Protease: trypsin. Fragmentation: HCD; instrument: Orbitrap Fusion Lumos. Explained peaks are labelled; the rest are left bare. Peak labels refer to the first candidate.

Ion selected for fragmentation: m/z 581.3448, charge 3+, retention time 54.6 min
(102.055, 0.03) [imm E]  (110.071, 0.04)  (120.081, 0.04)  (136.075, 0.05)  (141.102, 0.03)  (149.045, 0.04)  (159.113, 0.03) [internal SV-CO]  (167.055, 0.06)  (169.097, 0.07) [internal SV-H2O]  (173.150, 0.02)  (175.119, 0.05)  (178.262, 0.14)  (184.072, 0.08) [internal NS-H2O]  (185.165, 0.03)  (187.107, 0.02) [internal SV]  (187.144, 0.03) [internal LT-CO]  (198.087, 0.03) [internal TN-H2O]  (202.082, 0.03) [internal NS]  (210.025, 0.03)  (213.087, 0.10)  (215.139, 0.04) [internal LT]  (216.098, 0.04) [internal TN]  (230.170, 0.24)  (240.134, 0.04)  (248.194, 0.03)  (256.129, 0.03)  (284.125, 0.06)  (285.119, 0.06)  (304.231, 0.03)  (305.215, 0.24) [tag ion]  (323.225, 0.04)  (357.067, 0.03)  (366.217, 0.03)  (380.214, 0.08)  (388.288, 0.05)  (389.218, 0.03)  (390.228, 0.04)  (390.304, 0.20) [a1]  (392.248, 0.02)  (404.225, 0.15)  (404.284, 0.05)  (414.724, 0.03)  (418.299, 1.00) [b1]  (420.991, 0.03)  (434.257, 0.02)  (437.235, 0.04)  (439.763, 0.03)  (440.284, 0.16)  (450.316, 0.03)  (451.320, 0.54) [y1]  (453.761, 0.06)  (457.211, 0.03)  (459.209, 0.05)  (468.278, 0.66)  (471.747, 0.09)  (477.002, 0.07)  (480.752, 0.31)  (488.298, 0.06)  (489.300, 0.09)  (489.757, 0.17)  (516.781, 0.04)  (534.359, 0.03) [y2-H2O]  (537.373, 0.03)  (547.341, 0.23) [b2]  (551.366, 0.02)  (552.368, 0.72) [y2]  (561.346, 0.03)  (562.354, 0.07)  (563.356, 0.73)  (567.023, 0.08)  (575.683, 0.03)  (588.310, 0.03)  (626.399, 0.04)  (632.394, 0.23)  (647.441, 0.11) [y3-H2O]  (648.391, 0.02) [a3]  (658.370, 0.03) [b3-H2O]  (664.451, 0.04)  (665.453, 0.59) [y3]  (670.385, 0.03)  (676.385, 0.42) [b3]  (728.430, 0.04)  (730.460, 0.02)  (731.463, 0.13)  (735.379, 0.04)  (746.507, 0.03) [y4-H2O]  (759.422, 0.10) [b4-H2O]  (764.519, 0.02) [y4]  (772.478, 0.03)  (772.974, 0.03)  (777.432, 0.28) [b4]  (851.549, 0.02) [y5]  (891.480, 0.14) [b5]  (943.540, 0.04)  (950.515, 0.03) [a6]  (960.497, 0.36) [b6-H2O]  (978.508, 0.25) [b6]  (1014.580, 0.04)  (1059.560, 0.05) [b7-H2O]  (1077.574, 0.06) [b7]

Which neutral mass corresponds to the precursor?
1741.013 Da, found by subtracting 1.00728 from the m/z and multiplying the difference by 3.

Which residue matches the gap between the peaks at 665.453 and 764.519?
The gap amounts to 99.066; the matching residue is valine (V) at residue mass 99.068.

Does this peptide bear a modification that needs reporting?
Yes, list a TMTpro tag on the N-terminus and a TMTpro tag on K10.

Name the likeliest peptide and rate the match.
[TMTpro]-LEETNSVLTK[TMTpro] [0.99]